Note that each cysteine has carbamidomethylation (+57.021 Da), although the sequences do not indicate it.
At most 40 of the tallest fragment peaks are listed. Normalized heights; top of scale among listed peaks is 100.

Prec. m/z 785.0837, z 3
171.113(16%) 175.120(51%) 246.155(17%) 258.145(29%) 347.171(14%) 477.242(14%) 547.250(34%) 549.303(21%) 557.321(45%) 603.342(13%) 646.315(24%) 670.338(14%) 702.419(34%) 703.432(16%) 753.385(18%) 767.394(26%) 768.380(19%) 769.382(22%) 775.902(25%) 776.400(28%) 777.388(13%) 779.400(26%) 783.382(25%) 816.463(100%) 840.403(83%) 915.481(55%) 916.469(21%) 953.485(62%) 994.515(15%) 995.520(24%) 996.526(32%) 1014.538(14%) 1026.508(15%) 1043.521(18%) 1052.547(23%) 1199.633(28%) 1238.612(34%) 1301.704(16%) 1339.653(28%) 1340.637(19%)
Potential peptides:
1. K[Dimethyl]TFPTVNPTTGEVIGHVAEGDR [moderate]
2. [Dimethyl]-KTFPTVNPTTGEVIGHVAEGDR [very weak]
Protein match: Aldehyde dehydrogenase X, mitochondrial (ALDH1B1, P30837)
Location: 52-73
Protein's organism: Homo sapiens
Identified fragments, assuming the first:
int. IG: 171.113
y1: 175.120
y3: 347.171
y9 2+: 477.242
y5: 547.250
b10-H2O 2+: 549.303
b5: 603.342
y6: 646.315
y13 2+: 670.338
b6: 702.419
y15 2+: 769.382
p-NH3 3+: 779.400
y7: 783.382
b7: 816.463
y8: 840.403
y9: 953.485
b19-NH3 2+: 995.520
y10: 1052.547
y12: 1238.612
y13: 1339.653

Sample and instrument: The material is from Homo sapiens. The sample: material: kidney biopsy, formalin-fixed paraffin-embedded; clinical group: focal segmental glomerulosclerosis (children). Proteins were subjected to digestion with trypsin. The measurements used Q Exactive HF as the mass spectrometer and HCD for fragmentation.